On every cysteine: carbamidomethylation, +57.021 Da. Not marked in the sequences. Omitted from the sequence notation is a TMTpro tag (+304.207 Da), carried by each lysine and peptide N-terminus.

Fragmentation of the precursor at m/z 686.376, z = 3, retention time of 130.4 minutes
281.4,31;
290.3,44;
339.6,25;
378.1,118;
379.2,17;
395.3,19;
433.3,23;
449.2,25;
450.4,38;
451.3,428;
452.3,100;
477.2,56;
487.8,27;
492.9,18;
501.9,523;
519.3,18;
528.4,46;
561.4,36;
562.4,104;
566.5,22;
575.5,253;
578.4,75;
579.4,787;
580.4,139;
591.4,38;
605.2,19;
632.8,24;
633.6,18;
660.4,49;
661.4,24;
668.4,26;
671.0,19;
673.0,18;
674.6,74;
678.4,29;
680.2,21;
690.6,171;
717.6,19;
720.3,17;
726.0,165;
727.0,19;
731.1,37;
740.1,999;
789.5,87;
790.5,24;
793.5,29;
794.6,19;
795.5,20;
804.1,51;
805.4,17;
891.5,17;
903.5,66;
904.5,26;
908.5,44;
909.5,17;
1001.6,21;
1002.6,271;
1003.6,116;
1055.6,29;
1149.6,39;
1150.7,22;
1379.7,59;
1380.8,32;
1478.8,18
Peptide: QNLENVFDDVQK
P(correct): 0.99
Competing matches: none in contention
Formula: C78[13C]14H147N19[15N]4O29
Theoretical neutral mass: 2056.1086 Da
Intensity explained: 80%
Protein's organism: Homo sapiens
Observed mass: 2056.106 Da
Order not shown by the fragments: Q1-L3
Explained peaks:
y2²⁺	290.3
y1	451.3
y1+i	452.3
b6²⁺	501.9
y6²⁺	528.4
y2-H2O	561.4
y2-NH3	562.4
b7²⁺	575.5
y2	579.4
y2+i	580.4
b8²⁺	632.8
b3	660.4
y3	678.4
b9²⁺ or y9-H2O²⁺	690.6
b10-H2O²⁺	731.1
b10²⁺	740.1
b4	789.5
b4+i	790.5
y4	793.5
y4+i	794.6
b5	903.5
b5+i	904.5
y5	908.5
y5+i	909.5
b6	1002.6
b6+i	1003.6
y6	1055.6
b7	1149.6
b7+i	1150.7
b9	1379.7
b10	1478.8

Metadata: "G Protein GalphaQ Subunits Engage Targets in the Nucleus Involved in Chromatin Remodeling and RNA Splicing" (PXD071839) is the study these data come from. Organism(s): Homo sapiens. Sample details: strain: HEK293A; material: cells; extract: streptavidin pulldown of biotinylated proteins; multiplexed conditions: Galphaq(Q209L)-TurboID, Galphaq(wild type)-TurboID, TurboID-CaaX control. Proteins were proteolysed with trypsin. MS2 spectra: CID, acquired on Orbitrap Fusion. Fragments were measured at unit resolution, so match them within 0.5 m/z.